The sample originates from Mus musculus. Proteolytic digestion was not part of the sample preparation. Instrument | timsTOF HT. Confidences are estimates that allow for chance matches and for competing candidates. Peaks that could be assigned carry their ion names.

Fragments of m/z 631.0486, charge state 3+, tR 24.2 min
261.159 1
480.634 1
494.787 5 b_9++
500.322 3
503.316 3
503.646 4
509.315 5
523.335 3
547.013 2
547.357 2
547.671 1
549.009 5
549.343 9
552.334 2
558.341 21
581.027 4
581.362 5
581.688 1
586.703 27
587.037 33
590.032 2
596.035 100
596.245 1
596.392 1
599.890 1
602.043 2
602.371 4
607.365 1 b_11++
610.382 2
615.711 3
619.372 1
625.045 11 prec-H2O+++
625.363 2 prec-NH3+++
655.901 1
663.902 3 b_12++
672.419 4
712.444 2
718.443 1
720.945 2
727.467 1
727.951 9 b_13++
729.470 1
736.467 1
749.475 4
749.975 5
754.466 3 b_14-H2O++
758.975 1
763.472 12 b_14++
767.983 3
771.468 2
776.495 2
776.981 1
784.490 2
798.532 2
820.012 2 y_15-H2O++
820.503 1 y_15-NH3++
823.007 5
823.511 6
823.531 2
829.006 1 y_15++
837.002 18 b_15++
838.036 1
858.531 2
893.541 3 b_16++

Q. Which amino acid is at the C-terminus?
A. It is serine (S).

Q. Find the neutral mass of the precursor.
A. 1890.124 Da, i.e. (m/z − 1.00728) × 3.

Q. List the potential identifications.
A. AYVARLSARPKIKAFLS
Confidence in the match: 99%

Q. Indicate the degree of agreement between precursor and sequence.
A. A theoretical m/z of 631.0474 puts the error at +1.9 ppm.

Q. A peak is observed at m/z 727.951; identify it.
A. At m/z 727.951: b_13++, corresponding to the first 13 residues (AYVARLSARPKIK), charge 2+.

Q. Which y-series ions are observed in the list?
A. y15.

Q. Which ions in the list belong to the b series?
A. b9, b11, b12, b13, b14, b15 and b16.